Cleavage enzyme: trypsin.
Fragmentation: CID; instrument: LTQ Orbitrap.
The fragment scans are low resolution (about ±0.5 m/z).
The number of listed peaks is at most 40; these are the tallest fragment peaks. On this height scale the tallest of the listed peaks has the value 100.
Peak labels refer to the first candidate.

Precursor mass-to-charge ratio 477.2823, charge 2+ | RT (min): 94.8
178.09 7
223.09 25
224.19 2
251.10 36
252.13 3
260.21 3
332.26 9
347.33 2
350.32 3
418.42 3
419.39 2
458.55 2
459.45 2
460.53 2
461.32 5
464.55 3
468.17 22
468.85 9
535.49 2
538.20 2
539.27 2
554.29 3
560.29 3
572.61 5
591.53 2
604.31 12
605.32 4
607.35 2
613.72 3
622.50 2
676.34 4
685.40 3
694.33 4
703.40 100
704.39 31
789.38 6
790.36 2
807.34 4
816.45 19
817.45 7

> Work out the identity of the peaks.
260.21 y2+, 347.33 y3+, 604.31 y5+, 703.40 y6+, 816.45 y7+, 251.10 b2+, 350.32 b3+, 607.35 b5+, 694.33 b6+, 807.34 b7+, 685.40 y6-H2O+, 332.26 b3-H2O+, 676.34 b6-H2O+, 789.38 b7-H2O+, 223.09 a2+, 468.17 prec-H2O++, 605.32 y5+ iso1, 704.39 y6+ iso1, 817.45 y7+ iso1

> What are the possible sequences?
HIVWASIK, probability 99%

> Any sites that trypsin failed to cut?
No missed cleavages.

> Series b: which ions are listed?
b2, b3, b5, b6 and b7.

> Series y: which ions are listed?
y2, y3, y5, y6 and y7.

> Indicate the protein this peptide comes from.
Isoflavone reductase (IFR, P52576, Pisum sativum), residues 19 to 26; number of other genes with the same peptide: 1.